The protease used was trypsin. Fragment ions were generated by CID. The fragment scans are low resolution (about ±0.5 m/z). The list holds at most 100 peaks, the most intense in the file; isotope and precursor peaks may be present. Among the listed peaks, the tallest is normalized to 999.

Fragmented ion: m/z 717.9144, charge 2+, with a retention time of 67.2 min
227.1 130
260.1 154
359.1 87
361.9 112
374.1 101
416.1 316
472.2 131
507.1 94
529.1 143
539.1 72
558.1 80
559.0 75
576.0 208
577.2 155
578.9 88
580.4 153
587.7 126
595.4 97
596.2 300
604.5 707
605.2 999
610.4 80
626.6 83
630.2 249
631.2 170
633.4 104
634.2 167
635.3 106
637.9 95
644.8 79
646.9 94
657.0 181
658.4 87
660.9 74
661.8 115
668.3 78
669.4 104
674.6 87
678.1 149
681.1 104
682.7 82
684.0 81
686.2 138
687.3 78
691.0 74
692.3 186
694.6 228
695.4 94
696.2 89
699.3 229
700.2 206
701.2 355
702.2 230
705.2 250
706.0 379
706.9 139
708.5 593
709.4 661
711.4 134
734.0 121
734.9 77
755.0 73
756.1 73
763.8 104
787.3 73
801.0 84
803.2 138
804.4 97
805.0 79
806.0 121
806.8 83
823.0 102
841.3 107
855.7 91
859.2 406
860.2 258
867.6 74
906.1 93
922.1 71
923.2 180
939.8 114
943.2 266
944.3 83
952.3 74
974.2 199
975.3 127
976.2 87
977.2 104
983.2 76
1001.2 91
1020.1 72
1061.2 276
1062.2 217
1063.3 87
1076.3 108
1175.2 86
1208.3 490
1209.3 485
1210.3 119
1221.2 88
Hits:
- LIFSDGTATLGVLK (confident, 99%)
Modifications: none | Monoisotopic mass: 1433.8130 Da | Matched intensity: 34% | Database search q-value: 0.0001 | Stretches of unproven order: G6-T7, L13-K14
Fragment assignments: y2 = 260.1, y3 = 359.1, b3 = 374.1, y4 = 416.1, y5 = 529.1, b5-H2O = 558.1, b5 = 576.0, y12++ = 604.5, y6 = 630.2, y7 = 701.2, p-H2O++ = 708.5, b7 = 734.0, b8-H2O = 787.3, b8 = 805.0, y9 = 859.2, y9 M+1 = 860.2, b9 = 906.1, y10 = 974.2, y10 M+1 = 975.3, b10-H2O = 1001.2, y11 = 1061.2, y11 M+1 = 1062.2, b11 = 1076.3, b12 = 1175.2, y12 = 1208.3